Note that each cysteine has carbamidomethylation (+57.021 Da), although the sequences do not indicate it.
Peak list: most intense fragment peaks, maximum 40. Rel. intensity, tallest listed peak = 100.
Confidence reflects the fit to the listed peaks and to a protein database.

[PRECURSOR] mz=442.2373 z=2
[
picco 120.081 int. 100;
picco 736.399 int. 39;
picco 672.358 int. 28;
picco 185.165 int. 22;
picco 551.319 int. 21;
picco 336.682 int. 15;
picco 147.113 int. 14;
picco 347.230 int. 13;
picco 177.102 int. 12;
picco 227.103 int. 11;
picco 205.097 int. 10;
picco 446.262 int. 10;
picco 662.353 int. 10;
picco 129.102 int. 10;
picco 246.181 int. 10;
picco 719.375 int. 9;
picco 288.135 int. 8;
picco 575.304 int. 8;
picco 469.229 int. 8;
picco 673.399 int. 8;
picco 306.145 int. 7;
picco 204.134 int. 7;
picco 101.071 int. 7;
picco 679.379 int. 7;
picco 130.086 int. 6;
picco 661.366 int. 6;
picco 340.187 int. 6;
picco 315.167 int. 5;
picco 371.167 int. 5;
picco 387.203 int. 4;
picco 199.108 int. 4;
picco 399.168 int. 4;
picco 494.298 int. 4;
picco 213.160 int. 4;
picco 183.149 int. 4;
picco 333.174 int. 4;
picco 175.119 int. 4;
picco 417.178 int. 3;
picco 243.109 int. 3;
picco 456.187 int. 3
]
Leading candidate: FGQGFTVK (99%)
Modifications: none; Calculated mass: 882.4600 Da; Matched intensity: 64%; Bond coverage: 7 of 7; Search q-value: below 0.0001; Residues the ladder does not order: none
Assigned peaks: immonium Q (101.071), immonium F (120.081), y1-H2O (129.102), y1-NH3 (130.086), y1 (147.113), a2 (177.102), b2 (205.097), int GQG (243.109), y2 (246.181), int GFT-H2O (288.135), int GFT (306.145), y3 (347.230), y4 (494.298), y5 (551.319), y6-H2O (661.366), y6-NH3 (662.353), y6 (679.379), y7-NH3 (719.375), y7 (736.399)
Another precursor seems to contribute: VLPELEGK (2+, m/z 442.76): y2 (204.134), b2 (213.160), y3 (333.174), y4 (446.262), y5 (575.304), y6 (672.358)

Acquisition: The sample: organism: Cuerna striata; material: spermatostyles (pooled from several males); extract: SDS-PAGE gel slice, in-gel tryptic digest; fraction: gel slice 2. The protease used was trypsin. The peptides were measured on Orbitrap Fusion Lumos.